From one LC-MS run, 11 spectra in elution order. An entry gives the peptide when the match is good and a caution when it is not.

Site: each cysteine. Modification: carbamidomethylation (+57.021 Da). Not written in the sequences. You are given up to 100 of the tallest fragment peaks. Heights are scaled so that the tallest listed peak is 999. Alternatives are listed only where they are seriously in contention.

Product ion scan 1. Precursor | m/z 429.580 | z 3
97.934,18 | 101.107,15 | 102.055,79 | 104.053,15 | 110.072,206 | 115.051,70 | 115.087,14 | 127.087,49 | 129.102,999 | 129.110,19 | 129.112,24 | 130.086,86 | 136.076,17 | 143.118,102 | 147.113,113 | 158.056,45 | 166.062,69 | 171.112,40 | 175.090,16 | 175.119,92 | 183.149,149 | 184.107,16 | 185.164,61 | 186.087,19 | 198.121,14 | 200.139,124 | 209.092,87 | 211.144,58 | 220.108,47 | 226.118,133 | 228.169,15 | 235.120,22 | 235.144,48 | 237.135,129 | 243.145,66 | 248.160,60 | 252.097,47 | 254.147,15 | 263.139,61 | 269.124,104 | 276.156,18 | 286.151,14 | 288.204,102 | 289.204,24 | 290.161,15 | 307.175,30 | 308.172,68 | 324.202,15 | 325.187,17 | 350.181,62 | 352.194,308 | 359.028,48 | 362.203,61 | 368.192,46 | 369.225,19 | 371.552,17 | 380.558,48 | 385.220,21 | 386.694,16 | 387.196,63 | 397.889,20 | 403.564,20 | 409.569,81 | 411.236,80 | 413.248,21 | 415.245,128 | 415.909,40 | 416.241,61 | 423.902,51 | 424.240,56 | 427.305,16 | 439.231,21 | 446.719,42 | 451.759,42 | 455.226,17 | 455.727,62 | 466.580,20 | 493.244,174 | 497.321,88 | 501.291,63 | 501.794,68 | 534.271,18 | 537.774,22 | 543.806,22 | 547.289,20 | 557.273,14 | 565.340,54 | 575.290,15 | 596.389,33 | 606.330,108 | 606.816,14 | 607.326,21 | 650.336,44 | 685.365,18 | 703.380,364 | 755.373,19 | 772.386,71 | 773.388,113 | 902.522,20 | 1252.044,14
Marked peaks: 147.113 (y1); 248.160 (y2); 362.203 (y3); 493.244 (y4); 606.330 (y5); 703.380 (y6); 352.194 (y6++); 416.241 (y7++); 451.759 (y8++); 501.291 (y9++); 565.340 (y10++); 158.056 (b1); 286.151 (b2); 385.220 (b3); 129.102 (y1-H2O); 130.086 (y1-NH3); 685.365 (y6-H2O); 269.124 (b2-NH3); 368.192 (b3-NH3); 184.107 (b3-H2O++); 439.231 (b4-NH3); 423.902 (prec-NH3+++); 427.305 (KVAK internal); 557.273 (PLMNT internal); 101.107 (immonium K); 104.053 (immonium M); 424.240 (prec-NH3+++ 13C); 501.794 (y9++ 13C)
Candidate peptides: {"(+43.01)-NKVAKPLMNTK": "90%"}
Observed mass: 1285.718 Da; Order taken from the database: none

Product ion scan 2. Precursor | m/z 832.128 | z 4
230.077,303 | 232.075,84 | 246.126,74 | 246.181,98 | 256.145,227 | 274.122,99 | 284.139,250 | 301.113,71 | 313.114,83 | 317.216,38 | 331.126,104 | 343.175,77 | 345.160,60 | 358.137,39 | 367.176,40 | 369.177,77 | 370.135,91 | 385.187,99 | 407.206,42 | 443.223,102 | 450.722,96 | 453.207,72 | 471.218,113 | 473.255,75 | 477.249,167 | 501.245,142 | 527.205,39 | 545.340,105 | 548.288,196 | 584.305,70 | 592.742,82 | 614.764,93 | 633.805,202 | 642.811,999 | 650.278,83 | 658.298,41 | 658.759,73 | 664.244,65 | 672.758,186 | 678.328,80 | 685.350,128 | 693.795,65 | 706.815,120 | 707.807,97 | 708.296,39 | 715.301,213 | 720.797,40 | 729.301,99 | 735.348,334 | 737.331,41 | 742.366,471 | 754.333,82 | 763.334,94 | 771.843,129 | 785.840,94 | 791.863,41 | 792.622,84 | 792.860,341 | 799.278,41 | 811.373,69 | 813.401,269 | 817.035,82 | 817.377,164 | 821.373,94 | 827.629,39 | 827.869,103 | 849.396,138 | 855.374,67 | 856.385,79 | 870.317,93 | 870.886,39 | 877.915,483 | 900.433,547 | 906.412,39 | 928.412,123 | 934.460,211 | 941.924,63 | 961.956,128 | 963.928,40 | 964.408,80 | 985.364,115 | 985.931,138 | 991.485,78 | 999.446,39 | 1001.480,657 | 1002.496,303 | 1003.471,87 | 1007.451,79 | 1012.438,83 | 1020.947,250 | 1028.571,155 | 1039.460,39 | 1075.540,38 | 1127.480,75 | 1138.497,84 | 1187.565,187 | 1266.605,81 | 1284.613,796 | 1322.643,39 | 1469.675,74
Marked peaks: none
Candidate peptides: no confident match
Observed mass: 3324.483 Da

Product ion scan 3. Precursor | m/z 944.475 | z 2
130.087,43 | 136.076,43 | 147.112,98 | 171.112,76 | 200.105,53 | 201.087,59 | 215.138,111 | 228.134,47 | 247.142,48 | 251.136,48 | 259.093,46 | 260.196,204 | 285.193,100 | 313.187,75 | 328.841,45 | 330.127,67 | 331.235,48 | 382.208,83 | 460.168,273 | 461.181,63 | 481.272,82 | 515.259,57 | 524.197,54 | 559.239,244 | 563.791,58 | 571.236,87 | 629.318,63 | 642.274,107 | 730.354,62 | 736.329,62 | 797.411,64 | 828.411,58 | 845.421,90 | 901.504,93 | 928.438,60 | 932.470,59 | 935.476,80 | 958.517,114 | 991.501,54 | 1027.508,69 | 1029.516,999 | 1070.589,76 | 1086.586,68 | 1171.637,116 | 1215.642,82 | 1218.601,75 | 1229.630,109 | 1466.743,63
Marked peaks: 147.112 (y1); 932.470 (y9); 1029.516 (y10); 515.259 (y10++); 1229.630 (y12); 460.168 (b5); 559.239 (b6); 130.087 (y1-NH3); 935.476 (prec-NH3++); 171.112 (AV internal); 201.087 (EA internal); 228.134 (GAV internal)
Candidate peptides: {"DDTGAVVSLPPVTNSEASK picked at isotope +1": "90%"}
Observed mass: 1886.935 Da (M+1 peak); Order taken from the database: D1-A5, S8-L9, P11-S18

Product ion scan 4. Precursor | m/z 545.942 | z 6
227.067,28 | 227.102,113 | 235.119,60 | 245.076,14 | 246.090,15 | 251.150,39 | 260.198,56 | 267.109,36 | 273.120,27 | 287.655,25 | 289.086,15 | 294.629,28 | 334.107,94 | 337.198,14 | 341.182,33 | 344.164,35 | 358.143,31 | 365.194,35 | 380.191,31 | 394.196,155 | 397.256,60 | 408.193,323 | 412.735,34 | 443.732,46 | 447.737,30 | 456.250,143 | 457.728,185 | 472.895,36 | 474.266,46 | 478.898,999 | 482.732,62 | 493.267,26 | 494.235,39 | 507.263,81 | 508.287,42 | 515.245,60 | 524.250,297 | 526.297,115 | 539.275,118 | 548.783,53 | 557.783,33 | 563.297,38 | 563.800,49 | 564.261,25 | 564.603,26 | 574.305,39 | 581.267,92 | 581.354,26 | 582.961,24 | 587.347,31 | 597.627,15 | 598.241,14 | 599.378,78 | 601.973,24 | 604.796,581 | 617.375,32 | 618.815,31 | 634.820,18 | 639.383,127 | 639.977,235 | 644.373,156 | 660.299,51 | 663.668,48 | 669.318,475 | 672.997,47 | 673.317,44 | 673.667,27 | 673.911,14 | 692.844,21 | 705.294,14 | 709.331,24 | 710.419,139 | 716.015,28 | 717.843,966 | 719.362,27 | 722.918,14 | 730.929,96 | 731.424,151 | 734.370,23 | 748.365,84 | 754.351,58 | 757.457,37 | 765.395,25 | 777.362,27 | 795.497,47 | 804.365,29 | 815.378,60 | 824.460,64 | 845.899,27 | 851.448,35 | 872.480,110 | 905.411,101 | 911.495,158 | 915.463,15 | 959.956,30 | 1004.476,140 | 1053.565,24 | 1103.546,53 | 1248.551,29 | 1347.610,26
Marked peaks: 260.198 (y2); 397.256 (y3); 526.297 (y4); 639.383 (y5); 710.419 (y6); 824.460 (y7); 412.735 (y7++); 911.495 (y8); 456.250 (y8++); 563.297 (y10++); 365.194 (b4); 581.267 (b6); 815.378 (b8); 408.193 (b8++); 457.728 (b9++); 507.263 (b10++); 557.783 (b11++); 748.365 (b15++); 639.977 (b19+++); 672.997 (b20+++); 716.015 (b21+++); 754.351 (b22+++); 1004.476 (b29+++); 508.287 (y4-H2O); 447.737 (y8-NH3++); 618.815 (y11-H2O++); 548.783 (b11-H2O++); 337.198 (a4); 273.120 (SNA internal); 380.191 (IEH internal); 563.800 (y10++ 13C)
Candidate peptides: {"GAVHSEPHVVTVN(-17.03)GQHLGDVEDVSNAIEHLK": "40%", "GAVHSEPHVVTVNGQ(-17.03)HLGDVEDVSNAIEHLK": "35%", "anything else": "25%"}
Observed mass: 3269.608 Da

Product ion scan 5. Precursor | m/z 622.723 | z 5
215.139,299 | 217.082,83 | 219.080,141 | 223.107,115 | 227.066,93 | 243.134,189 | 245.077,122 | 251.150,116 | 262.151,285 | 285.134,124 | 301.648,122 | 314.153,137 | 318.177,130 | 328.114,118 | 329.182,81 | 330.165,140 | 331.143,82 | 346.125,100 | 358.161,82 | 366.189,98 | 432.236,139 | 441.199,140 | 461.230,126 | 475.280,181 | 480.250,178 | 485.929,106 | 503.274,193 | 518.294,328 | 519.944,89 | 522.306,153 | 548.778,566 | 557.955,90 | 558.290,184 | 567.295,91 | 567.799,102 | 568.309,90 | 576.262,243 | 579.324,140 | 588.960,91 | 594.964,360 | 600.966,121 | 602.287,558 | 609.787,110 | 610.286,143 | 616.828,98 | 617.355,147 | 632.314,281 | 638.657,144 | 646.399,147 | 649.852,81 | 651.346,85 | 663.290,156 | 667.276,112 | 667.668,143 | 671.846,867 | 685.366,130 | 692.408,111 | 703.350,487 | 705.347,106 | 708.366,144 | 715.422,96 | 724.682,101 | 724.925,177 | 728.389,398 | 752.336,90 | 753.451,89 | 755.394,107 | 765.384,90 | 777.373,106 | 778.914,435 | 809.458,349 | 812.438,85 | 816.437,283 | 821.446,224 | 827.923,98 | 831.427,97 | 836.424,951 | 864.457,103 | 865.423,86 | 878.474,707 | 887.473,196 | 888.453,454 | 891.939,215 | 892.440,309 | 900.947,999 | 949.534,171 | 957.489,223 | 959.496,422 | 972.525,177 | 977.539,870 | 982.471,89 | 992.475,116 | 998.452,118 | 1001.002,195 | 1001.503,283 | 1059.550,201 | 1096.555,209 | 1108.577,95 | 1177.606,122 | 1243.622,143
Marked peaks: 262.151 (y2); 602.287 (y5); 301.648 (y5++); 831.427 (y7); 888.453 (y8); 959.496 (y9); 480.250 (y9++); 1096.555 (y10); 548.778 (y10++); 366.189 (y10+++); 1243.622 (y11); 671.846 (y12++); 728.389 (y13++); 485.929 (y13+++); 778.914 (y14++); 836.424 (y15++); 557.955 (y15+++); 900.947 (y16++); 600.966 (y16+++); 957.489 (y17++); 638.657 (y17+++); 1001.002 (y18++); 667.668 (y18+++); 522.306 (b5); 579.324 (b6); 692.408 (b7); 821.446 (b8); 878.474 (b9); 977.539 (b10); 1108.577 (b11); 827.923 (y15-NH3++); 891.939 (y16-H2O++); 892.440 (y16-NH3++); 1177.606 (b12-H2O); 215.139 (LT internal); 217.082 (DT internal); 219.080 (MS internal); 227.066 (ED-H2O internal); 243.134 (LE internal); 245.077 (ED internal); 251.150 (IH internal); 285.134 (FH internal); 328.114 (EDT-H2O internal); 330.165 (SLE internal); 346.125 (EDT internal); 358.161 (LED internal); 558.290 (y15+++ 13C); 1001.503 (y18++ 13C)
Candidate peptides: {"GLTIHGLEGVMSLEDTLVFHAGTKPNESR picked at isotope +1": "99%"}
Observed mass: 3108.579 Da (M+1 peak); Order taken from the database: G1-H5, T23-K24, P25-E27, S28-R29

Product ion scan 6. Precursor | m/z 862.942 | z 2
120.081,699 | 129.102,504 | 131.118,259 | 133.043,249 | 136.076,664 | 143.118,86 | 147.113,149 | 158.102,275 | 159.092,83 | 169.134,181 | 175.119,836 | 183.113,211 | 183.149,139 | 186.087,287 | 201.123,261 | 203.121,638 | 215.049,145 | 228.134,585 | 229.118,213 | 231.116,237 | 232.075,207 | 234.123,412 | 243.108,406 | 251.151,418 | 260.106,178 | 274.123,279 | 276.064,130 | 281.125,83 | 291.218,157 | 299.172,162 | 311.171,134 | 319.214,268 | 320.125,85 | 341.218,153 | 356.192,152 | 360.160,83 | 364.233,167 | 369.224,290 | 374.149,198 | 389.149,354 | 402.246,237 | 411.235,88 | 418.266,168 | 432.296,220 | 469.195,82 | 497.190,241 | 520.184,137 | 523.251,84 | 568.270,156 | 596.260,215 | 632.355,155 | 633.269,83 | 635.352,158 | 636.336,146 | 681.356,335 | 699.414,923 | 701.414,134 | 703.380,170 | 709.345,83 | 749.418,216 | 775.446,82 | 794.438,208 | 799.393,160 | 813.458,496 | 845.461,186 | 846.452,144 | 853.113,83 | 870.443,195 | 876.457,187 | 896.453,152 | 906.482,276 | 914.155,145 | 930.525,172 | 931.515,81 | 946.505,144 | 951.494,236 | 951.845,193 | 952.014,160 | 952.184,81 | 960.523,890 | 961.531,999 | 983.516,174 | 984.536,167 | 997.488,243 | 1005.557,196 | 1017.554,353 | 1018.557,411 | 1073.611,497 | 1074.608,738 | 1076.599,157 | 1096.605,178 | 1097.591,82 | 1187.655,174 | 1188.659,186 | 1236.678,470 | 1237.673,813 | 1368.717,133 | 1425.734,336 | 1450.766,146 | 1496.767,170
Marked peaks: 147.113 (y1); 418.266 (y4); 632.355 (y6); 930.525 (y9); 1017.554 (y10); 1187.655 (y12); 274.123 (b2); 389.149 (b3); 129.102 (y1-H2O); 201.123 (y2-NH3); 120.081 (immonium F); 133.043 (immonium C(cam)); 1018.557 (y10 13C); 1188.659 (y12 13C)
Candidate peptides: {"LCDFGISGQLVDSLAK picked at isotope +2": "90%"}
Observed mass: 1723.869 Da (M+2 peak); Order taken from the database: L1-C2, G5-I6, G8-L10, V11-D12, S13-A15

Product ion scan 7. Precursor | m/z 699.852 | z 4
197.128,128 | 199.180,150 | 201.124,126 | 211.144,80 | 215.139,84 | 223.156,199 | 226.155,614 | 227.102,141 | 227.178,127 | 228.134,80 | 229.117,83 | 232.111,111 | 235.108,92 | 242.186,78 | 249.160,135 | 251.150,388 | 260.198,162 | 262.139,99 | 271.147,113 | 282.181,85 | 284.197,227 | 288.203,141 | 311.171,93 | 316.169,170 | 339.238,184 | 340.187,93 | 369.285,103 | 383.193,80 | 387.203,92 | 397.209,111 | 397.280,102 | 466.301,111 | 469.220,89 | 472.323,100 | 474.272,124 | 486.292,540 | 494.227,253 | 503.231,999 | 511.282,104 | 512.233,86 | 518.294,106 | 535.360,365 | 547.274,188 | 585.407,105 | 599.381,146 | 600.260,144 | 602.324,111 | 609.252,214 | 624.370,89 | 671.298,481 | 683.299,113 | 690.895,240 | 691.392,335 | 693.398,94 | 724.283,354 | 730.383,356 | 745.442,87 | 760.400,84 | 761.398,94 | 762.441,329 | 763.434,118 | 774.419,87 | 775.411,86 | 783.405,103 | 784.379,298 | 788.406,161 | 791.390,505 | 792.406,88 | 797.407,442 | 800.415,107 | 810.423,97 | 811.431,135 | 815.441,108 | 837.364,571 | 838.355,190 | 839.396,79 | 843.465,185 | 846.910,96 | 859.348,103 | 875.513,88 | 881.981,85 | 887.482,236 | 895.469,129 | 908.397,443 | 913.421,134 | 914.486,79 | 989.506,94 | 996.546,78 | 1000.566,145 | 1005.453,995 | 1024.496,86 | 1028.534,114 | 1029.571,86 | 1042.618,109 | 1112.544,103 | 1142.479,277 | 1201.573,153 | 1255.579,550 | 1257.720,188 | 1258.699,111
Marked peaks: 262.139 (y2); 494.227 (y4); 609.252 (y5); 724.283 (y6); 837.364 (y7); 908.397 (y8); 1005.453 (y9); 503.231 (y9++); 1201.573 (y11); 251.150 (b2); 469.220 (b4); 600.260 (b5); 671.298 (b6); 784.379 (b7); 913.421 (b8); 1255.579 (b11); 797.407 (b14++); 895.469 (b16++); 761.398 (y14-H2O++); 788.406 (b14-H2O++); 223.156 (a2); 282.181 (PAL internal); 316.169 (MAL internal); 339.238 (LPK internal); 397.209 (PALD internal); 512.233 (PALDD internal); 535.360 (PKLPV internal)
Candidate peptides: {"HLSMMALENDLPKLPVPALDDTMDK picked at isotope +2": "99%"}
Observed mass: 2795.379 Da (M+2 peak); Order taken from the database: H1-L2, S3-M4, N9-L11, P12-L14, P15-V16, T22-M23, D24-K25

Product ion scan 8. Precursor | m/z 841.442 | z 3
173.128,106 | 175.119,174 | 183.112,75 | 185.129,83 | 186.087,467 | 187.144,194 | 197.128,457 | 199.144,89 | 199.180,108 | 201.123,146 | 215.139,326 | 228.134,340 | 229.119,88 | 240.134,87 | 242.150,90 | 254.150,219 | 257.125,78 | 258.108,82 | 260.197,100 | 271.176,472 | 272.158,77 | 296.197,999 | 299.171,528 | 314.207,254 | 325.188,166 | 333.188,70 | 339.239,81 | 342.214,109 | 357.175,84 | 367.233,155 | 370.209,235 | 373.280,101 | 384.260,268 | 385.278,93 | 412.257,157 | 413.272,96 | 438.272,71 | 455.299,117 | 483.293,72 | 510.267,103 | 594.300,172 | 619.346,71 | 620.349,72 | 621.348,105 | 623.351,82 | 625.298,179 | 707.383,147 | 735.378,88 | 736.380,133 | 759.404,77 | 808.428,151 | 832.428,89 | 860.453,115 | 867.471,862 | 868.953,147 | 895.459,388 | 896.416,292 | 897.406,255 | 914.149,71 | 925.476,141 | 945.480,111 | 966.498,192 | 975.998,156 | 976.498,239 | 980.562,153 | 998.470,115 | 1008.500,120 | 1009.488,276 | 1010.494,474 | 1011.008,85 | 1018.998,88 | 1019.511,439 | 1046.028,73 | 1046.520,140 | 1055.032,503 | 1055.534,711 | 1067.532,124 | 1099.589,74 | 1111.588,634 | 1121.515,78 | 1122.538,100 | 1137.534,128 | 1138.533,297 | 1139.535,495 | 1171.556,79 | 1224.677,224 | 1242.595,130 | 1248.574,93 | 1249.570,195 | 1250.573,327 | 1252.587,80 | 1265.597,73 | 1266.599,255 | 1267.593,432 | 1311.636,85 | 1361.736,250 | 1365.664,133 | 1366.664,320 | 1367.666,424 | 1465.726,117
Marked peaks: 175.119 (y1); 510.267 (y4); 623.351 (y5); 867.471 (y7); 980.562 (y8); 1111.588 (y9); 1224.677 (y10); 1361.736 (y11); 925.476 (y16++); 975.998 (y17++); 1019.511 (y18++); 1055.032 (y19++); 186.087 (b3); 299.171 (b4); 412.257 (b5); 483.293 (b6); 1011.008 (y18-NH3++); 1046.028 (y19-H2O++); 1046.520 (y19-NH3++); 271.176 (a4); 384.260 (a5); 455.299 (a6); 242.150 (GAL internal); 254.150 (LAS-H2O internal); 272.158 (LAS internal); 976.498 (y17++ 13C); 1055.534 (y19++ 13C)
Candidate peptides: {"GGALLASTNGPGYHIMIPFITSFR picked at isotope +2": "99%"}
Observed mass: 2521.304 Da (M+2 peak); Order taken from the database: G1-A3, N9-Y13, P18-F19, T21-F23

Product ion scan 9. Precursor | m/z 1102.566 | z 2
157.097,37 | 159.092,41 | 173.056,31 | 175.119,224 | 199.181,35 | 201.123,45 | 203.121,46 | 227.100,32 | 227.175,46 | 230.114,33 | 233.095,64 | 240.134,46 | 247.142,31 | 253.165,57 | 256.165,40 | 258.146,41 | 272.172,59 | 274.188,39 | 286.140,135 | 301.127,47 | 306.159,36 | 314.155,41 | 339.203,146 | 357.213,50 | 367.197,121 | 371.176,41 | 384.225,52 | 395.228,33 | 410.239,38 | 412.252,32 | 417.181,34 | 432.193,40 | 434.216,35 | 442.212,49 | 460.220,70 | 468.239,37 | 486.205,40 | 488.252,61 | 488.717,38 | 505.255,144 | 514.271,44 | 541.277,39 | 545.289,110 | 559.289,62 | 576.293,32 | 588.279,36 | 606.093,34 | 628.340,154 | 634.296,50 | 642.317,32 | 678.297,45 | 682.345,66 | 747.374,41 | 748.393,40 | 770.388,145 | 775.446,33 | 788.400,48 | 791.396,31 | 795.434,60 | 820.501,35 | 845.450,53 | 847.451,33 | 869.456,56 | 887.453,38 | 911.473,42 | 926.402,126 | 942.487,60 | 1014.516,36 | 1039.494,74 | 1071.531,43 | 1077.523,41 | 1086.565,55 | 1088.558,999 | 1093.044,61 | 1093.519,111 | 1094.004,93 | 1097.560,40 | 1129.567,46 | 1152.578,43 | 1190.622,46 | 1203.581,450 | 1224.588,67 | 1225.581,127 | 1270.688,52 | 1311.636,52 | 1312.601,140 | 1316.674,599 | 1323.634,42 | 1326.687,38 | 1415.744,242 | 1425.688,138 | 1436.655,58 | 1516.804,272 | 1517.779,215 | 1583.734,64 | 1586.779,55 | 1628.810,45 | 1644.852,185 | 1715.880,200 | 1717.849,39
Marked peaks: 175.119 (y1); 274.188 (y2); 434.216 (y3); 505.255 (y4); 634.296 (y5); 747.374 (y6); 1088.558 (y9); 1203.581 (y10); 1316.674 (y11); 1415.744 (y12); 1516.804 (y13); 1644.852 (y14); 1715.880 (y15); 157.097 (b2); 256.165 (b3); 357.213 (b4); 488.252 (b5); 559.289 (b6); 788.400 (b8); 887.453 (b9); 1071.531 (y9-NH3); 339.203 (b4-H2O); 541.277 (b6-H2O); 770.388 (b8-H2O); 869.456 (b9-H2O); 1097.560 (b11-H2O); 1093.044 (prec-H2O++); 201.123 (VT internal); 230.114 (QT internal); 233.095 (TM internal); 240.134 (GVT-H2O internal); 258.146 (GVT internal); 432.193 (TMAQ internal)
Candidate peptides: {"VGVTMAQTVIDPLMLEACVR picked at isotope +1": "99%"}
Observed mass: 2203.117 Da (M+1 peak); Order taken from the database: V1-G2, P12-M14

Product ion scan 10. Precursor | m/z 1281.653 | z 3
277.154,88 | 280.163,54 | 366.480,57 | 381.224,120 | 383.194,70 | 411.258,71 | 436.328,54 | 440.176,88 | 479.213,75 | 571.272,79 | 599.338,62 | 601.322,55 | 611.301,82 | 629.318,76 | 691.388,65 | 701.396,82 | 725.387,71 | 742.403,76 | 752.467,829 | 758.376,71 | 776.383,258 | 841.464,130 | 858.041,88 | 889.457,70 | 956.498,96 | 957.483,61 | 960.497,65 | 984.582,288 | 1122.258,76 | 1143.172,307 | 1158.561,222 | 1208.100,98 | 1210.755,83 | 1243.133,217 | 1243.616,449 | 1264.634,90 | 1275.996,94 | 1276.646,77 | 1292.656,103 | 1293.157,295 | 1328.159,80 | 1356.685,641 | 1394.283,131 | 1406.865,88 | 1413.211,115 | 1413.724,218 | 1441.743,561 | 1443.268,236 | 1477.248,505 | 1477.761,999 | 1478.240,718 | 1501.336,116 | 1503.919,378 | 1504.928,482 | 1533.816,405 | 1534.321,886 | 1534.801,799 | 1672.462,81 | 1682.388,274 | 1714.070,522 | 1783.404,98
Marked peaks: 381.224 (y3); 691.388 (y6); 1243.133 (y23++); 1292.656 (y24++); 1328.159 (y25++); 1356.685 (y26++); 1413.211 (y27++); 1441.743 (y28++); 1477.248 (y29++); 1533.816 (y30++); 1682.388 (y33++); 1783.404 (y35++); 277.154 (b2); 479.213 (b4); 776.383 (b7); 889.457 (b8); 960.497 (b9); 758.376 (b7-H2O); 411.258 (PTVL internal); 1293.157 (y24++ 13C); 1413.724 (y27++ 13C); 1477.761 (y29++ 13C); 1534.321 (y30++ 13C)
Candidate peptides: {"YLSDPTVLAGLGAVAVGSLLYMATRPSESACPVNPHK picked at isotope +1": "90%"}
Observed mass: 3841.937 Da (M+1 peak); Order taken from the database: Y1-L2, S3-D4, P5-V7, A15-C31, P32-N34, P35-K37

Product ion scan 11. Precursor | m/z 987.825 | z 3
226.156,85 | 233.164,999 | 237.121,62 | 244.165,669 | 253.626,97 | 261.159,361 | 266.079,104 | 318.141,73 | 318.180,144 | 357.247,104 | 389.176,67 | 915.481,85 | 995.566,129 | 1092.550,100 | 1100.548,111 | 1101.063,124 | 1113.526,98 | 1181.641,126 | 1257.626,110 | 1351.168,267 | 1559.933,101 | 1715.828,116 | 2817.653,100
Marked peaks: 244.165 (y2); 357.247 (y3); 1715.828 (y14); 1100.548 (y18++); 1351.168 (y23++); 261.159 (b2); 318.180 (b3); 226.156 (y2-H2O); 233.164 (a2)
Candidate peptides: {"FLGEDSIQ(+0.98)ELIDFCLSYMSNIKIPK": "50%", "FLGEDSIQELIDFCLSYMSN(+0.98)IKIPK": "25%", "anything else": "25%"}
Observed mass: 2960.453 Da

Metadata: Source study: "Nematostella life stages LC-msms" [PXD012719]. This sample is of Nematostella vectensis origin. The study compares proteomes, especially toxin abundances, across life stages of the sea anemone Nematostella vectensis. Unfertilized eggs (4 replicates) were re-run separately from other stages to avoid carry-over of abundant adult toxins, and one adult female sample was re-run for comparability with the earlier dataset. Protease for the digest: trypsin. Mass spectrometer: Q Exactive. Fragmentation method: HCD.